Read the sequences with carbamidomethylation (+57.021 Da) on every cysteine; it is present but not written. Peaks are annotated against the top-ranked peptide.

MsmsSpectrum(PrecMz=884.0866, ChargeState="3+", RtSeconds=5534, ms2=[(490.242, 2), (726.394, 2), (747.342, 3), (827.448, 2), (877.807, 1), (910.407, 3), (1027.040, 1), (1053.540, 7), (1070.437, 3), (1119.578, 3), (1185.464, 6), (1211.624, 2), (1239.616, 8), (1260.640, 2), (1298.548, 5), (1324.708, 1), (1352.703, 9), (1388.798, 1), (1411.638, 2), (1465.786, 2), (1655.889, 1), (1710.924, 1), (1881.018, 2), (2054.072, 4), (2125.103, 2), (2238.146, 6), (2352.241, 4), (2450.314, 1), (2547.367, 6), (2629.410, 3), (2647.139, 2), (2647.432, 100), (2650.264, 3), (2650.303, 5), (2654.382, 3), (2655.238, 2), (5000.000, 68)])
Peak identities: y3 490.242 | b6 726.394 | y5 747.342 | b7 827.448 | y6 910.407 | b9 1053.540 | y7 1070.437 | y8 1185.464 | a10 1211.624 | b10 1239.616 | y9 1298.548 | a11 1324.708 | b11 1352.703 | y10 1411.638 | b12 1465.786
Proposed peptides:
  YNIHVVTPEWLIDCYEQWER: 99%
Modifications: only the fixed ones | Intensity explained: 20% | Cleavages seen: 10 of 19 | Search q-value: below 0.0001 | Order not shown by the fragments: Y1-V6, P8-E9, E16-Q17, W18-R20

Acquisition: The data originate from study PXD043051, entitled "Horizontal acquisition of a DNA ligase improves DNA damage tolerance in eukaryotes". Taxon: Adineta vaga. The sample: material: whole animal soluble protein extract. Protease: trypsin. MS used: timsTOF Pro.